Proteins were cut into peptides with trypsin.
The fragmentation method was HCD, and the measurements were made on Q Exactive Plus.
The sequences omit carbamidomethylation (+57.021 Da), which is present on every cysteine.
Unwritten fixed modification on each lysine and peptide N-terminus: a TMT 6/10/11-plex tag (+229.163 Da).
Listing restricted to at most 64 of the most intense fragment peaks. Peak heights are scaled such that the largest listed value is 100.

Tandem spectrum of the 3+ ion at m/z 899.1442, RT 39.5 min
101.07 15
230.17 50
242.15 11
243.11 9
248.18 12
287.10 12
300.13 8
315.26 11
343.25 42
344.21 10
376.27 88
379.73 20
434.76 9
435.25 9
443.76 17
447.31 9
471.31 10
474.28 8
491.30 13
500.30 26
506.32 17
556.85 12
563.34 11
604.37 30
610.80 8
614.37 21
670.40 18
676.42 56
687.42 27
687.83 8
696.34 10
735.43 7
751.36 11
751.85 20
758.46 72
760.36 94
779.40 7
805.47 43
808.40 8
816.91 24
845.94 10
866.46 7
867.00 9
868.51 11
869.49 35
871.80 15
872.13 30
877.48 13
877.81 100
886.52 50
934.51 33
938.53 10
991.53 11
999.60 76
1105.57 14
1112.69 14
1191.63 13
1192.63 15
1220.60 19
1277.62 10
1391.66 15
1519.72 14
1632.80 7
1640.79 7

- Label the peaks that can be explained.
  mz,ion
101.07,imm. Q
230.17,intact tag
287.10,GND internal
300.13,GNQ internal
315.26,a_1
343.25,b_1
376.27,y_1
474.28,y_2-NH3
491.30,y_2
506.32,b_2
563.34,b_3
676.42,b_4
687.42,y_4-CH4SO
758.46,y_5-CH4SO
805.47,b_5
877.81,prec-CH4SO 3+
886.52,y_6-CH4SO
934.51,b_6
991.53,b_7
999.60,y_7-CH4SO
1105.57,b_8
1112.69,y_8-CH4SO
1220.60,b_9
1277.62,b_10
1391.66,b_11
1519.72,b_12
1632.80,b_13

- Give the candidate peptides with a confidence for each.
  IYGIEEGNDGNQIIQAM(ox)IDK
Certainty: very high